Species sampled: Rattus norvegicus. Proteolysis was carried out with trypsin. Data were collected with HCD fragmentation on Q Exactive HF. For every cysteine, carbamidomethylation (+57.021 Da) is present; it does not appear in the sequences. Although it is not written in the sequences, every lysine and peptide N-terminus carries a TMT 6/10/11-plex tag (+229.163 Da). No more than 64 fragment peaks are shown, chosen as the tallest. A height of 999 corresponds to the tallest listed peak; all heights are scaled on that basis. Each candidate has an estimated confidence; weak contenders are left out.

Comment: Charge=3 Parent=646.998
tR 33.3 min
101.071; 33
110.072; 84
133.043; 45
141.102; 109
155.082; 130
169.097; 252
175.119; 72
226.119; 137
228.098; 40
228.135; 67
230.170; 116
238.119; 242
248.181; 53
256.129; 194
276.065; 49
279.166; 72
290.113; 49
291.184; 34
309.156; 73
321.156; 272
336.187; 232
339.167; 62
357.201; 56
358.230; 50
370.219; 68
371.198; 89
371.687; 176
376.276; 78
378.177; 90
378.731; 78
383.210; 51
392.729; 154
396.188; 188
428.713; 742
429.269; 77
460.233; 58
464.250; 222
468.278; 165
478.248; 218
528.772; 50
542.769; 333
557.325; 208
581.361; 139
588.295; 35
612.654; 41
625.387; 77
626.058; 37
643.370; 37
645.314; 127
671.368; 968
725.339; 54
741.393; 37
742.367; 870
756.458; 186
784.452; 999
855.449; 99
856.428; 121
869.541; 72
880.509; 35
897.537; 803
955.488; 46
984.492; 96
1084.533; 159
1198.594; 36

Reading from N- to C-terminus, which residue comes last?
Arginine, written R.

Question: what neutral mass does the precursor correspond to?
The calculation (m/z − 1.00728) × 3 returns 1937.972 Da.

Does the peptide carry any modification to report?
Negative.

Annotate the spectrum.
175.119 → y1 +R
460.233 → y4 +GPM
588.295 → y5 +Q
645.314 → y6 +G
742.367 → y7 +P
371.687 → y7²⁺
855.449 → y8 +I
984.492 → y9 +E
1198.594 → y11 +DV
468.278 → b2 +TH
581.361 → b3 +L
291.184 → b3²⁺
741.393 → b4 +C
371.198 → b4²⁺
428.713 → b5²⁺ +D
955.488 → b6 +V
478.248 → b6²⁺
1084.533 → b7 +E
542.769 → b7²⁺
725.339 → y7-NH3
101.071 → Q immonium
110.072 → H immonium
133.043 → C(cam) immonium
230.170 → cleaved tag

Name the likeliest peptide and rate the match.
#1 THLCDVEIPGQGPMR	very high, 99%